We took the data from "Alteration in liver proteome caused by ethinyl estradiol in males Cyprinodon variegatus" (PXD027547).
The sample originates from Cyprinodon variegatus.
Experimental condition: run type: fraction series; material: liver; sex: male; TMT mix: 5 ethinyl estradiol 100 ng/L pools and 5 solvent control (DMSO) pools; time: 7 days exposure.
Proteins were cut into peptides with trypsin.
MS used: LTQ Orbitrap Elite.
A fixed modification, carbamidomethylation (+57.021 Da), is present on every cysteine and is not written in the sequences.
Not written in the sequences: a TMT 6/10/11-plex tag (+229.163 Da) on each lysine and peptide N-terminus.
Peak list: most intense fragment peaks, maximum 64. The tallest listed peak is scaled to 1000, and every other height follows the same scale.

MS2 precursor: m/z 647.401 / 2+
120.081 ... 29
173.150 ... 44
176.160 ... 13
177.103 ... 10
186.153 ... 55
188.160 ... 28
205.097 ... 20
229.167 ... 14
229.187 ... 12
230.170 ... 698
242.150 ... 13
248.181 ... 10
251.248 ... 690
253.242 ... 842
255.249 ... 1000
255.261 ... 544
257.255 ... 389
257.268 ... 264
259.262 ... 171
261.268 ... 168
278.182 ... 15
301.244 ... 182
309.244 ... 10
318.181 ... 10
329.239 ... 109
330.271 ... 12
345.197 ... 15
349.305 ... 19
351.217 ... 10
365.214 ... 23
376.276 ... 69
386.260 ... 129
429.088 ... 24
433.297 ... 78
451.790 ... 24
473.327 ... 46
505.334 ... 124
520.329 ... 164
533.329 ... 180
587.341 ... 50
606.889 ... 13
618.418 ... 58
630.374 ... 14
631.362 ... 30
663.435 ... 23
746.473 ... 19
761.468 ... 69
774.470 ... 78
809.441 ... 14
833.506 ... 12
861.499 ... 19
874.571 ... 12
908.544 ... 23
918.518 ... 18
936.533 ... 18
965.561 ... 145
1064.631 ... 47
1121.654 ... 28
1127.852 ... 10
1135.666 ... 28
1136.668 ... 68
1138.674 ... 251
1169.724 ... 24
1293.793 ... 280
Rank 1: VGFLQSGK, 99%
Share of listed intensity explained: 32%; Bond coverage: 6 of 7; Source protein: Xanthine dehydrogenase/oxidase (A0A3Q2CXN6); Protein's organism: Cyprinodon variegatus
Explained peaks:
| m/z | ion |
|---|---|
| 120.081 | imm. F |
| 230.170 | tag ion |
| 301.244 | a1 |
| 329.239 | b1 |
| 376.276 | y1 |
| 386.260 | b2 |
| 433.297 | y2 |
| 505.334 | a3 |
| 520.329 | y3 |
| 533.329 | b3 |
| 630.374 | y4-H2O |
| 631.362 | y4-NH3 |
| 746.473 | a5 |
| 761.468 | y5 |
| 774.470 | b5 |
| 833.506 | a6 |
| 861.499 | b6 |
| 908.544 | y6 |
| 918.518 | b7 |
| 965.561 | y7 |
| 1293.793 | precursor |